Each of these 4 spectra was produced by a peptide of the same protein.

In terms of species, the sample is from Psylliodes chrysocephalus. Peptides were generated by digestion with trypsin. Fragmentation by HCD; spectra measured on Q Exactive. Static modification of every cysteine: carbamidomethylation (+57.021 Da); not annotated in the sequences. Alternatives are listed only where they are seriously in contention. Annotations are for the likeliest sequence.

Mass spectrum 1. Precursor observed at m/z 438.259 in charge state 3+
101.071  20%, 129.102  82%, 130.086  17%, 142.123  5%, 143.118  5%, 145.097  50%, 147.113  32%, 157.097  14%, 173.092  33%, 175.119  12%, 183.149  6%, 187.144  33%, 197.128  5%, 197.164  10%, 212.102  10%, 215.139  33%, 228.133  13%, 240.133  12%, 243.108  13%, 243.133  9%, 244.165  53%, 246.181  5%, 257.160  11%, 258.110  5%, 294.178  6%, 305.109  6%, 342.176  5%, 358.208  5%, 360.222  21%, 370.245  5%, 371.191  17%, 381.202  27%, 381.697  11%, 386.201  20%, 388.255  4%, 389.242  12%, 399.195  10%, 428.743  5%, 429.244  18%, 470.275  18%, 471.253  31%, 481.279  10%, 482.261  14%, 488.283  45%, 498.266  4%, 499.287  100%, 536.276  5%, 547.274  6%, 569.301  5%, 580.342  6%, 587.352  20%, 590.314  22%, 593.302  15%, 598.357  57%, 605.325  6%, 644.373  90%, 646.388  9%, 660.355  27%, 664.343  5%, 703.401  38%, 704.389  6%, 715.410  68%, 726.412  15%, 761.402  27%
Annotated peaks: 147.113 y1 +K, 246.181 y2 +V, 360.222 y3 +N, 488.283 y4 +Q, 587.352 y5 +V, 294.178 y5 2+, 644.373 y6 +G, 715.410 y7 +A, 358.208 y7 2+, 257.160 b2 +KQ, 386.201 b3 +E, 499.287 b4 +L, 598.357 b5 +V, 726.412 b7 +AG, 129.102 y1-H2O, 130.086 y1-NH3, 470.275 y4-H2O, 471.253 y4-NH3, 240.133 b2-NH3, 481.279 b4-H2O, 482.261 b4-NH3, 580.342 b5-H2O, 157.097 internal-GV, 215.139 internal-EL-CO, 228.133 internal-VQ, 243.108 internal-QN, 243.133 internal-EL, 258.110 internal-QE, 342.176 internal-VQN, 371.191 internal-QEL, 399.195 internal-GVQN, 101.071 imm(Q)
Sequences that fit: {"KQELVAGVQNVK": "secure, 99%"}

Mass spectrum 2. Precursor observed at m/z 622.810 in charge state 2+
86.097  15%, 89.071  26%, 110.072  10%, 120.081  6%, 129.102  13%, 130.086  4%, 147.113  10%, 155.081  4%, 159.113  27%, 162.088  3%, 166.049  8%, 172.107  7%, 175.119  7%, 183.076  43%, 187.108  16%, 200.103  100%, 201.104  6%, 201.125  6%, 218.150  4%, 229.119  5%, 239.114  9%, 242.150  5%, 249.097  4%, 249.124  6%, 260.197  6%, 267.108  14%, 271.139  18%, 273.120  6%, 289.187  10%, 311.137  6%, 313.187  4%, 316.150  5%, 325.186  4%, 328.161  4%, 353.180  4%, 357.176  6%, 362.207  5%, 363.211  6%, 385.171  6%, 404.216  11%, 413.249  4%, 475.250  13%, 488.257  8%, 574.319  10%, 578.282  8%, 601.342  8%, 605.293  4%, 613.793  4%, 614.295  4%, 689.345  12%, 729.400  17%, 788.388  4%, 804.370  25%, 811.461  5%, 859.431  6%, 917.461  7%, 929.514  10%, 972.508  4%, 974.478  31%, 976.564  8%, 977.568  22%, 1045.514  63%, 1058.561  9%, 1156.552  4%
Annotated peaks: 147.113 y1 +K, 218.150 y2 +A, 289.187 y3 +A, 404.216 y4 +D, 475.250 y5 +A, 574.319 y6 +V, 689.345 y7 +D, 804.370 y8 +D, 917.461 y9 +L, 974.478 y10 +G, 1045.514 y11 +A, 200.103 b2 +AQ, 271.139 b3 +A, 328.161 b4 +G, 129.102 y1-H2O, 130.086 y1-NH3, 201.125 y2-NH3, 1156.552 y12-NH3, 578.282 y12-H2O 2+, 183.076 b2-NH3, 311.137 b4-NH3, 172.107 a2, 614.295 precursor-NH3 2+, 229.119 internal-LD, 242.150 internal-AGL, 357.176 internal-AGLD, 86.097 imm(L/I), 201.104 b2 13C
Sequences that fit: {"AQAGLDDVADAAK": "secure, 99%"}

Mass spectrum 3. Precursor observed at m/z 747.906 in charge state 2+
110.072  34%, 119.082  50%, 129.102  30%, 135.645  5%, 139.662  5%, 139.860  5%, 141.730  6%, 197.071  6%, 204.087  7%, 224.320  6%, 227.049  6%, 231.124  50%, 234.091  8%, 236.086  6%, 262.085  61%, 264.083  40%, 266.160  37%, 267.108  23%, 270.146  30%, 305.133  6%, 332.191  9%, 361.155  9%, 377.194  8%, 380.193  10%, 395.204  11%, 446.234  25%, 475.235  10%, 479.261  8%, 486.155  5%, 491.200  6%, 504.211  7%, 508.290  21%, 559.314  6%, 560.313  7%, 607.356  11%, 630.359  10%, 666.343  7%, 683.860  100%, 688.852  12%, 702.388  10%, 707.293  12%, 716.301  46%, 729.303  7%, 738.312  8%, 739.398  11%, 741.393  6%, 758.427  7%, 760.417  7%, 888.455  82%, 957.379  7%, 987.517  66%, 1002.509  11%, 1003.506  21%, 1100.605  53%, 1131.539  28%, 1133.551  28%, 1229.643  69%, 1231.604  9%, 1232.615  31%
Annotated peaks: 702.388 y6, 888.455 y8 +GE, 987.517 y9 +V, 1100.605 y10 +I, 1229.643 y11 +E, 683.860 y12 2+ +H, 266.160 b2 +KH, 395.204 b3 +E, 508.290 b4 +I, 607.356 b5 +V, 377.194 b3-H2O, 1232.615 b11-NH3, 739.398 precursor-NH3 2+, 267.108 internal-HE, 380.193 internal-HEI, 479.261 internal-HEIV, 110.072 imm(H)
Sequences that fit: {"KHEIVGETQNLAR": "secure, 99%"}

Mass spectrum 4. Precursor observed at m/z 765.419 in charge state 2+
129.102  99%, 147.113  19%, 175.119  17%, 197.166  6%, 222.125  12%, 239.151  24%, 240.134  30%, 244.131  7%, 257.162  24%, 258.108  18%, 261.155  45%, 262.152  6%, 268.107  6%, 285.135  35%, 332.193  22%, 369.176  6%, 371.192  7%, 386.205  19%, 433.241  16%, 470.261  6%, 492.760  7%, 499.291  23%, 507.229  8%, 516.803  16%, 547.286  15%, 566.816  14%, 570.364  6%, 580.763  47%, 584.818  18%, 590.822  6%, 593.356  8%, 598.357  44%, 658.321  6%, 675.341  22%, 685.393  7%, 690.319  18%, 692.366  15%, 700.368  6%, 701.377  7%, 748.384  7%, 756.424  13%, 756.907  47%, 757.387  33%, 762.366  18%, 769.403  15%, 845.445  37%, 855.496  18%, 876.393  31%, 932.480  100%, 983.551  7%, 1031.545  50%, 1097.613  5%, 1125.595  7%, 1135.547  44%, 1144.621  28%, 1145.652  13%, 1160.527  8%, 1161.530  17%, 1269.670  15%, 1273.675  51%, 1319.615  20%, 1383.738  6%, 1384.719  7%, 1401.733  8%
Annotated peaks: 147.113 y1 +K, 261.155 y2 +N, 332.193 y3 +A, 433.241 y4 +T, 547.286 y5 +N, 675.341 y6 +Q, 845.445 y8 +GI, 932.480 y9 +S, 1031.545 y10 +V, 1144.621 y11 +L, 1273.675 y12 +E, 1401.733 y13 +Q, 701.377 y13 2+, 257.162 b2 +KQ, 386.205 b3 +E, 499.291 b4 +L, 598.357 b5 +V, 685.393 b6 +S, 855.496 b8 +GI, 983.551 b9 +Q, 1097.613 b10 +N, 1269.670 b12 +TA, 1383.738 b13 +N, 692.366 b13 2+, 129.102 y1-H2O, 244.131 y2-NH3, 658.321 y6-NH3, 1384.719 y13-NH3, 239.151 b2-H2O, 240.134 b2-NH3, 369.176 b3-NH3, 590.822 b11-H2O 2+, 570.364 a5, 756.424 precursor-H2O 2+, 756.907 precursor-NH3 2+, 258.108 internal-QE, 371.192 internal-QEL, 470.261 internal-QELV
Sequences that fit: {"KQELVSGIQNTANK": "secure, 99%"}

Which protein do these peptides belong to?
Uncharacterized protein (PSYICH_LOCUS7382, A0A9P0GE83).

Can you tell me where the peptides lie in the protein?
KHEIVGETQNLAR (226-238), KQELVAGVQNVK (459-470), KQELVSGIQNTANK (918-931), AQAGLDDVADAAK (1107-1119).

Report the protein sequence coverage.
The sequence coverage is 52 of 1130 residues, equal to 5%.